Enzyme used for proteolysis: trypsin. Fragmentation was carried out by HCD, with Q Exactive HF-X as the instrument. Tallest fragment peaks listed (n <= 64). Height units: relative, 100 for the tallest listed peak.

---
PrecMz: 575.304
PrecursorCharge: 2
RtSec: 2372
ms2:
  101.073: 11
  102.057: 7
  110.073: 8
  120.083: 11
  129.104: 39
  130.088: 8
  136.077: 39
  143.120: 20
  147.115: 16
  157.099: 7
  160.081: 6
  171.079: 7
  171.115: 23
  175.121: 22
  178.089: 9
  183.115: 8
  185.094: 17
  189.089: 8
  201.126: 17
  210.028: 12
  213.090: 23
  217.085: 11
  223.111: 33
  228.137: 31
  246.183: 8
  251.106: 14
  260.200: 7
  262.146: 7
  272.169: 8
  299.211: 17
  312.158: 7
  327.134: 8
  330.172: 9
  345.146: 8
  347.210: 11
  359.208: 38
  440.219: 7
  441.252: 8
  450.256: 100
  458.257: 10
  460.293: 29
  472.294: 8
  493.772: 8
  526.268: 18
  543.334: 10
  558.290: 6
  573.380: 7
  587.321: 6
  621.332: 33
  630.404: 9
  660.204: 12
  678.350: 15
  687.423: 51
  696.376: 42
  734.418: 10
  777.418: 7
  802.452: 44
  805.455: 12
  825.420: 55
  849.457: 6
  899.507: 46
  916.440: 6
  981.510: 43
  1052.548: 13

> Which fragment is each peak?
imm Y 136.077; y1+ 175.121; a2+ 223.111; GGI internal 228.137; b2+ 251.106; PDGG internal 327.134; y3+ 347.210; PDGGI internal 440.219; y9-H2O++ 441.252; y9++ 450.256; y4+ 460.293; y10++ 493.772; y5+ 573.380; y6+ 630.404; y7+ 687.423; y8+ 802.452; y9+ 899.507

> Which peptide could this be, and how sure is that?
YSPDGGIITAR, probability 99%